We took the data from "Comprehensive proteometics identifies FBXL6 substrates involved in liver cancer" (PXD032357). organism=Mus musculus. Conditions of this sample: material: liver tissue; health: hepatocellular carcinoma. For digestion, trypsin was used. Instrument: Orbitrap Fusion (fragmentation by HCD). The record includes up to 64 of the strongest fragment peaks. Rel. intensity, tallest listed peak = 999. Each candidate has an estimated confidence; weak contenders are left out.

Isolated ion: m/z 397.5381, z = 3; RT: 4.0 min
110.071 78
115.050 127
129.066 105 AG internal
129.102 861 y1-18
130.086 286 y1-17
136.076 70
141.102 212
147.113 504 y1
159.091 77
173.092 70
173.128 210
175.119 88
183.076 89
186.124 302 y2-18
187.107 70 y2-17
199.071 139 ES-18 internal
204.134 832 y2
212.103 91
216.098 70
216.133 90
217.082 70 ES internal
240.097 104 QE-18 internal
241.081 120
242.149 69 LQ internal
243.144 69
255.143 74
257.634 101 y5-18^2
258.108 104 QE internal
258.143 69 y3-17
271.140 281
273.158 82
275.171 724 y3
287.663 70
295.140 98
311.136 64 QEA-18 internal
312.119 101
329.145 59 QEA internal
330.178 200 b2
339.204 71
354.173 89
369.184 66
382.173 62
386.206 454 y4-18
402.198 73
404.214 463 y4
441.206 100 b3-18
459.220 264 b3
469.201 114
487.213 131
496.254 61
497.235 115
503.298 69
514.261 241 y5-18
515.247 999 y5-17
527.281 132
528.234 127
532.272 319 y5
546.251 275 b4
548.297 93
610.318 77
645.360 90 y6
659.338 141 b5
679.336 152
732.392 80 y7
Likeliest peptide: SK[+114.0429]ESLQEAGK - almost certain, 99%
PTMs: a diglycine remnant of ubiquitin on K2
Elemental formula: C48H83N15O20
Calculated monoisotopic mass: 1189.5939 Da
Explained intensity: 69%
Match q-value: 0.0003
Residues the ladder does not order: S1-K2